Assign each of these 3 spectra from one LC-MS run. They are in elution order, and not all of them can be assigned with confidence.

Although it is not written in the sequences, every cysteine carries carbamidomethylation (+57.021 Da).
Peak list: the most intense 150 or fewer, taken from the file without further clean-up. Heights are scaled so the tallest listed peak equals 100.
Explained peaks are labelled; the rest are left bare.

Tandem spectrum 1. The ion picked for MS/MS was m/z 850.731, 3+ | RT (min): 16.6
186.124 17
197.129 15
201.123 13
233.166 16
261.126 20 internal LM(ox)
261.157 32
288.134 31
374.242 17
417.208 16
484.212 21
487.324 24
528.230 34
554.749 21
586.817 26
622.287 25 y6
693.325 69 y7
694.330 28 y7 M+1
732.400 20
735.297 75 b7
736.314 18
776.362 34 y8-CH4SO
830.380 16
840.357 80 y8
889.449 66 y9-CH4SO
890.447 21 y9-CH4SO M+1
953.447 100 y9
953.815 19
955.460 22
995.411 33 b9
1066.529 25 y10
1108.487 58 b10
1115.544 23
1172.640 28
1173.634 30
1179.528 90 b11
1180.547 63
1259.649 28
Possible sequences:
1. FPDSSSNPYLAFSAILM(ox)AGM(ox)DGVK, probability 0.90
Bond coverage: 9 of 23
Protein match: Glutamine synthetase (glnA, A0AAE7APP1)
Organism: Helicobacter pylori
Neutral mass: 2549.171 Da

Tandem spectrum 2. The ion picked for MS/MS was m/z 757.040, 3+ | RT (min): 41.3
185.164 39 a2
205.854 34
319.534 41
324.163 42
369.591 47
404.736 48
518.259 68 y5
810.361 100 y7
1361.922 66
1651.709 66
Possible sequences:
1. VIGIDLGTTNSAM(ox)AVYEGNEAK, probability 0.60
Neutral mass: 2268.098 Da

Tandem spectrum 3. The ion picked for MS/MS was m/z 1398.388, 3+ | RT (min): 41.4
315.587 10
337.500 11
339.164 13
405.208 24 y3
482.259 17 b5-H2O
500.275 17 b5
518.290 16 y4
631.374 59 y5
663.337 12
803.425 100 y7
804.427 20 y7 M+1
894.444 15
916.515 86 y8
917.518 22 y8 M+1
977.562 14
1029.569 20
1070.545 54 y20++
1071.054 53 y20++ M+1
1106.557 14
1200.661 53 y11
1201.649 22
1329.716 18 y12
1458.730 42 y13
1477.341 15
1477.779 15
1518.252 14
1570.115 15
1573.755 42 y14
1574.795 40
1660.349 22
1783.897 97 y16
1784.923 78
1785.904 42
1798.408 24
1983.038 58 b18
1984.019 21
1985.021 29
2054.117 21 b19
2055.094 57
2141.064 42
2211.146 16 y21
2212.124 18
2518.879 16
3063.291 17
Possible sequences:
1. IVGETIYLTAIQEDSHVIAPASTPIDEEGNILGDLIETR, probability 0.85
Bond coverage: 13 of 38
Protein match: Multifunctional fusion protein (rpoB, A0A1A9H9C9)
Organism: Helicobacter pylori
Neutral mass: 4192.142 Da

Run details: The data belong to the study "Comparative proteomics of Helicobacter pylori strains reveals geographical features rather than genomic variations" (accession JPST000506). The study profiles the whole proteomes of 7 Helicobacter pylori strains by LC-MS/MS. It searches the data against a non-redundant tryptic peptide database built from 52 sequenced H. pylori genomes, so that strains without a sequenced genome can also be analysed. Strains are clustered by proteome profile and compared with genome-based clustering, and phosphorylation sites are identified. Experimental condition: organism: Helicobacter pylori. The digestion used trypsin.